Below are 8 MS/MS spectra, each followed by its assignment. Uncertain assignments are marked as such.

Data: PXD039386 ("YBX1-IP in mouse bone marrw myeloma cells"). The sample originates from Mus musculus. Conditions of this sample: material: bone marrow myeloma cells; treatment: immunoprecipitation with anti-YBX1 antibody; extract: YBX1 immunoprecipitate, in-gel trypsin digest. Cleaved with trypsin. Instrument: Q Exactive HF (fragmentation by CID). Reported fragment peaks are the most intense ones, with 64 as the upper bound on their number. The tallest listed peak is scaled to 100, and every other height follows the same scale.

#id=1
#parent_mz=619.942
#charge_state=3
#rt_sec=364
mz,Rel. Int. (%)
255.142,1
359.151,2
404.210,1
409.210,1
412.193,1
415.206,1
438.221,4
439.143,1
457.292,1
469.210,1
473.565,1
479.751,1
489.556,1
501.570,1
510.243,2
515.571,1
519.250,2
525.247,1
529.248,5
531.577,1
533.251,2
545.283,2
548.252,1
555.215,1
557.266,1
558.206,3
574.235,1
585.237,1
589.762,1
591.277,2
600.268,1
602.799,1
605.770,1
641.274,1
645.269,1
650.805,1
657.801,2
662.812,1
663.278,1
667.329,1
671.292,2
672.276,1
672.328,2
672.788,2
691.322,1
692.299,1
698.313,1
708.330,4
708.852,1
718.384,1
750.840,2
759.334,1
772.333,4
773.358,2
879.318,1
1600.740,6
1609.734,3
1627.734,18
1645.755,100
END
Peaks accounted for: none made
Peptide candidates: none found

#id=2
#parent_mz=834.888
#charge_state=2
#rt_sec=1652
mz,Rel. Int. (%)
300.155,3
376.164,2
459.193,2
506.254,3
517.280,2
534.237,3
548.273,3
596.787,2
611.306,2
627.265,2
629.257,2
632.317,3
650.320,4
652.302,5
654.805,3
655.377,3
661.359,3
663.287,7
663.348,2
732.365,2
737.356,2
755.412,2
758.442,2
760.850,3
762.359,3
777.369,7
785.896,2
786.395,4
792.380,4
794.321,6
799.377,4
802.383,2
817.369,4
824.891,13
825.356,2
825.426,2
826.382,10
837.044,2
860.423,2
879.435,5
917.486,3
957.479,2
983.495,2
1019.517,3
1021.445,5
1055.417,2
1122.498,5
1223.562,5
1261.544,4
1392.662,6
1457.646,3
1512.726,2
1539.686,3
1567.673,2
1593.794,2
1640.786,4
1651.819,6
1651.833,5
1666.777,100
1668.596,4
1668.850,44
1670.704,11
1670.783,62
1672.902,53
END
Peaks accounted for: none made
Peptide candidates: unknown

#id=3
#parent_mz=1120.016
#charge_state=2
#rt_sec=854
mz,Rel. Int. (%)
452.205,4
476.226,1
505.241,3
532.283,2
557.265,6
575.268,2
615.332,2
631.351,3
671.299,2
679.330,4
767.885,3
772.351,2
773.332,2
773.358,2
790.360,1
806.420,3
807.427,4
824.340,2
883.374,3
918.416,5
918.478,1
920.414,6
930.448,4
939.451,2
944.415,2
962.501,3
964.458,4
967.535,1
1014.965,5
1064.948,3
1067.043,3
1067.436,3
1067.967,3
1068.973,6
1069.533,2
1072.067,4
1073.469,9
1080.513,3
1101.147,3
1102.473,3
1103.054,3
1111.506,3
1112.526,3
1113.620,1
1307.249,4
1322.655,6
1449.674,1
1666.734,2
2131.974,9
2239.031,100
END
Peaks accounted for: y4 (532.283); y5 (631.351); y13 (1449.674); b6 (575.268); b8 (790.360); b9 (918.416); b8-H2O (772.351); b8-NH3 (773.332); precursor-NH3^2 (1111.506); precursor (2239.031)
Peptide candidates:
1. ASSDLTSQQPSATC[+57.0215]SSVQQTR	0.90

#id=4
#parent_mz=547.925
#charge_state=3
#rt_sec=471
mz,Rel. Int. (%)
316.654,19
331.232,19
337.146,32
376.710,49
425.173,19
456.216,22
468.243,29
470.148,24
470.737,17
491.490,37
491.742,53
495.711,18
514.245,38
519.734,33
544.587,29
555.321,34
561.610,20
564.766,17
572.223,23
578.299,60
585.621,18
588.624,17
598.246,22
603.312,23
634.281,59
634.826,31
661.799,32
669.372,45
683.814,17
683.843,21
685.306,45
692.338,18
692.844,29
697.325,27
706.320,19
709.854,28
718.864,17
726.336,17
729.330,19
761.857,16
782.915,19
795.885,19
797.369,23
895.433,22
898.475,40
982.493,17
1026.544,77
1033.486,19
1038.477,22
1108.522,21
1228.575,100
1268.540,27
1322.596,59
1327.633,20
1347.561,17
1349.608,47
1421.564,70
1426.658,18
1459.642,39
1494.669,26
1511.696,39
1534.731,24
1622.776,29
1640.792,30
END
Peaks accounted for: none made
Peptide candidates: no peptide assigned

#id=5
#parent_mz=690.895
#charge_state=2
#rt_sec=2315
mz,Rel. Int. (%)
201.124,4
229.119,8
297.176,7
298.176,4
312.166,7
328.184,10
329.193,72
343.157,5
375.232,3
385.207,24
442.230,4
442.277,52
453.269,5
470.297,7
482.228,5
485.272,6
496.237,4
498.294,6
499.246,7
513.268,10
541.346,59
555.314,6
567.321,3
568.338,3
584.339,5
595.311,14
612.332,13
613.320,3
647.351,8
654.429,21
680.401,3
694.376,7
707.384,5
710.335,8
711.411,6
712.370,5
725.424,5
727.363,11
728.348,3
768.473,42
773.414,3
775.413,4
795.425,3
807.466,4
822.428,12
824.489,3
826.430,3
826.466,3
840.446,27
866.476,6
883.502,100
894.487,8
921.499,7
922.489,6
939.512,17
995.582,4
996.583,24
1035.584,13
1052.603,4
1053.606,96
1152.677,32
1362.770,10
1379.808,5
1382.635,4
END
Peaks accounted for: y3 (329.193); y4 (442.277); y7 (768.473); y8 (883.502); y9 (996.583); b4 (498.294); b5 (613.320); b8 (939.512); b9 (1052.603); b10^2 (555.314); y3-NH3 (312.166); y8-NH3 (866.476); b5-H2O (595.311); b8-H2O (921.499); b8-NH3 (922.489); b9-NH3 (1035.584); LD-CO internal (201.124); LD internal (229.119); DPTK internal (442.230)
Peptide candidates:
1. DRILDPTKLGPR	0.70

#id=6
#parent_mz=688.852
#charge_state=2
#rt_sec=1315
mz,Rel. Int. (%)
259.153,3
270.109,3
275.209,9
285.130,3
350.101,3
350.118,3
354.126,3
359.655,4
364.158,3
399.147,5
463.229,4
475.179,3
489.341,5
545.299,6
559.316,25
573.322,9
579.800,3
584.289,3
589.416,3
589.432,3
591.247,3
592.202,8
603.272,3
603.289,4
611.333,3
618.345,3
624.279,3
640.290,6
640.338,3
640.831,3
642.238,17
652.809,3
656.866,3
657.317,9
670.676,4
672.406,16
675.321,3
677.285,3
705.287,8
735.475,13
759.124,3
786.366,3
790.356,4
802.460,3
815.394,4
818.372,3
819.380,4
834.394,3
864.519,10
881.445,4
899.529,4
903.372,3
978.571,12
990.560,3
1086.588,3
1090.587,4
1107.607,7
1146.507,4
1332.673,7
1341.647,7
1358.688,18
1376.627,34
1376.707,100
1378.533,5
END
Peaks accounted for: y5 (559.316); y6 (672.406); y8 (899.529); b3 (350.101); b5 (592.202); b6 (705.287); b7 (818.372)
Peptide candidates:
1. M[+15.9949]SDQNIIPSVTR	0.60

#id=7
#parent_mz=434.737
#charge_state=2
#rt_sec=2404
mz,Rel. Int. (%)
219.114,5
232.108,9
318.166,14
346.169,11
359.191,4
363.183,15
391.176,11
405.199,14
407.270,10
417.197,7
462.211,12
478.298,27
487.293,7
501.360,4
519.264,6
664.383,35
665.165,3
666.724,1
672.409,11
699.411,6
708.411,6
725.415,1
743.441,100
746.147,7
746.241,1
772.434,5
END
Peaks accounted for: none made
Peptide candidates: no reliable match

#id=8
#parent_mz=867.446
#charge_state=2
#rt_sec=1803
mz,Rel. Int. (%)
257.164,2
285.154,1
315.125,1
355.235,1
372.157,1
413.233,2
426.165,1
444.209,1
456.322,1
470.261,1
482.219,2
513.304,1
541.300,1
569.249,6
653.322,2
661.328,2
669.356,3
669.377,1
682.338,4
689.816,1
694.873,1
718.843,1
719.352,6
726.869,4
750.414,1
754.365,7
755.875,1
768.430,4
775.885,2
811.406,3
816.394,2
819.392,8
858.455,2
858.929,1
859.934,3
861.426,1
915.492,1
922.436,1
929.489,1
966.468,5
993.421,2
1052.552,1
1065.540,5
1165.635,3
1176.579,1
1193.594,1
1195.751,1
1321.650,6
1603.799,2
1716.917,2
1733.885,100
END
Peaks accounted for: none made
Peptide candidates: not identified